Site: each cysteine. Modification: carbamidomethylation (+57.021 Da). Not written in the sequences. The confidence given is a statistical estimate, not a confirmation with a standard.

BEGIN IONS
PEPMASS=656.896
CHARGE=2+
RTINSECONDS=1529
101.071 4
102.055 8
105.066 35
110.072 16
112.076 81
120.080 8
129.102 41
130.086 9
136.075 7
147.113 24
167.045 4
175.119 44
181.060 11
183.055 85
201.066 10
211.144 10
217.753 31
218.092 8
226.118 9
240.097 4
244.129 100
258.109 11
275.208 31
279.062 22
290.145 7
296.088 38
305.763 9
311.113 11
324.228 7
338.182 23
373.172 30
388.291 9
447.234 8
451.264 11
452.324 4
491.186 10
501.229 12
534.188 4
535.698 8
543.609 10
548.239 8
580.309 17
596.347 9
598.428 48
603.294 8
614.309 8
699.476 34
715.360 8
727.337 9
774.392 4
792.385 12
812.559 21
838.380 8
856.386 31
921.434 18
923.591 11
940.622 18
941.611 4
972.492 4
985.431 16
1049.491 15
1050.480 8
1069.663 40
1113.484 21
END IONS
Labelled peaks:
mz,ion
147.113,y1 +K
275.208,y2 +K
388.291,y3 +I
598.428,y5 +PL
699.476,y6 +T
812.559,y7 +L
940.622,y8 +Q
1069.663,y9 +E
244.129,b2 +[+27.9949]-SK
373.172,b3 +E
501.229,b4 +Q
614.309,b5 +L
715.360,b6 +T
129.102,y1-18
130.086,y1-17
923.591,y8-17
226.118,b2-18
324.228,PLI internal
452.324,PLIK internal
101.071,imm Q
102.055,imm E
First choice: [+27.9949]-SKEQLTPLIKK 0.50; else S[+27.9949]KEQLTPLIKK 0.25; else SK[+27.9949]EQLTPLIKK 0.15
Protein's organism: Homo sapiens
Measured neutral mass: 1311.777 Da

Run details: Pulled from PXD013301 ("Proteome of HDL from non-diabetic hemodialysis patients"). Sample: Homo sapiens. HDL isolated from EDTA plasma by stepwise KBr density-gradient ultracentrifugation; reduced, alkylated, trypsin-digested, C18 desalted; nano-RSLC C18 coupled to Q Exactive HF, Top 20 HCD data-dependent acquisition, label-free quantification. Conditions of this sample: material: HDL from plasma; clinical group: hemodialysis, non-diabetic. The proteins were cleaved with trypsin.